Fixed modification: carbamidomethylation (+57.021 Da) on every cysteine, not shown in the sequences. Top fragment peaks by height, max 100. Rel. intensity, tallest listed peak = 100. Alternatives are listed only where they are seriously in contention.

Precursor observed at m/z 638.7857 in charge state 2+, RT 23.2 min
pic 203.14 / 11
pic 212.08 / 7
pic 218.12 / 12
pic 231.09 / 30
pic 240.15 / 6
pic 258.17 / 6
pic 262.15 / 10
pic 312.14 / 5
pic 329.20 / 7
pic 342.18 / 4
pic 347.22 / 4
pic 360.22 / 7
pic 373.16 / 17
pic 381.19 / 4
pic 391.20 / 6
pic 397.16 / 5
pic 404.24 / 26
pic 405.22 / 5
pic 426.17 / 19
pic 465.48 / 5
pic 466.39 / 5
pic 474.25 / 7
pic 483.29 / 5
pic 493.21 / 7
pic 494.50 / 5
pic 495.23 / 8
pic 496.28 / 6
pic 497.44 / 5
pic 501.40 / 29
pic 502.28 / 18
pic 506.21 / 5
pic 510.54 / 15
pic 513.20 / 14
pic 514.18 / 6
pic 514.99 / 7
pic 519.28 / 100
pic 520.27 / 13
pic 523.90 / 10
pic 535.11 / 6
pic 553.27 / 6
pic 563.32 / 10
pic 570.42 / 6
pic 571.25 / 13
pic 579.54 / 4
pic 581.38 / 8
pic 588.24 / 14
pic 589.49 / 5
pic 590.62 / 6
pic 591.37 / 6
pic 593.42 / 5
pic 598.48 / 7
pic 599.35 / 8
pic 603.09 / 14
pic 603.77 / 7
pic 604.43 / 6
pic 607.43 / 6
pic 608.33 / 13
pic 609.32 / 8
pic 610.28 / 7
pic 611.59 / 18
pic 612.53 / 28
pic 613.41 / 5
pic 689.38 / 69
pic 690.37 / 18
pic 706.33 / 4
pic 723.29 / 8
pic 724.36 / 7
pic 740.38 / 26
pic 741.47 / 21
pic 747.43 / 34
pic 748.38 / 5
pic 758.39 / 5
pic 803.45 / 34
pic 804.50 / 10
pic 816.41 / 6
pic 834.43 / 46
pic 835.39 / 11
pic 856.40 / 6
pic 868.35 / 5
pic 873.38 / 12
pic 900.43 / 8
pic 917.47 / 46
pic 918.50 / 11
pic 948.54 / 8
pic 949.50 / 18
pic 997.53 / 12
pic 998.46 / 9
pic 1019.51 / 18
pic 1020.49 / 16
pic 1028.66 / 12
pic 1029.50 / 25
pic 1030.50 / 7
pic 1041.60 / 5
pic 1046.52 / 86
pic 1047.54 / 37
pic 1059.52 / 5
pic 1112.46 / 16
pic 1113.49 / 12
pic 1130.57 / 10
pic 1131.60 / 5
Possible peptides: {"TEENNGLDGEAK": "very strong, 99%"}
Modified residues: none; Molecular formula: C50H81N15O24; Monoisotopic mass: 1275.5579 Da; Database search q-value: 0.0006; Protein: ABC transporter domain-containing protein (mhp395, Q600Q9); Protein positions: 596-607; Organism: Mesomycoplasma hyopneumoniae; Neutral mass: 1275.557 Da; Residues the ladder does not order: T1-E2, G6-L7
Peak labels: a(2) (203.14), y(2) (218.12), b(2) (231.09), y(3)-H2O (329.20), b(3)-H2O (342.18), y(3) (347.22), b(3) (360.22), y(4) (404.24), y(4) M+1 (405.22), b(4) (474.25), y(5) (519.28), y(5) M+1 (520.27), y(10)^2 (523.90), b(5)-NH3 (571.25), b(5) (588.24), y(7) (689.38), y(7) M+1 (690.37), b(7)-H2O (740.38), b(7) (758.39), y(8) (803.45), y(8) M+1 (804.50), b(8)-NH3 (856.40), b(8) (873.38), y(9)-NH3 (900.43), y(9) (917.47), y(9) M+1 (918.50), y(10)-NH3 (1029.50), y(10)-NH3 M+1 (1030.50), y(10) (1046.52), y(10) M+1 (1047.54), b(10) (1059.52), b(11)-H2O (1112.46), b(11) (1130.57), b(11) M+1 (1131.60)

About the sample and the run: The study covers Mesomycoplasma hyopneumoniae 232 and Mycoplasma feriruminatoris. Experimental condition: strain: 232; material: cells; medium: Hayflick medium without glucose with 0.5% sodium pyruvate; time: 48 h growth. Protease for the digest: trypsin. The measurements used LTQ Orbitrap Velos as the mass spectrometer and CID for fragmentation. MS2 resolution: low (0.5 m/z tolerance).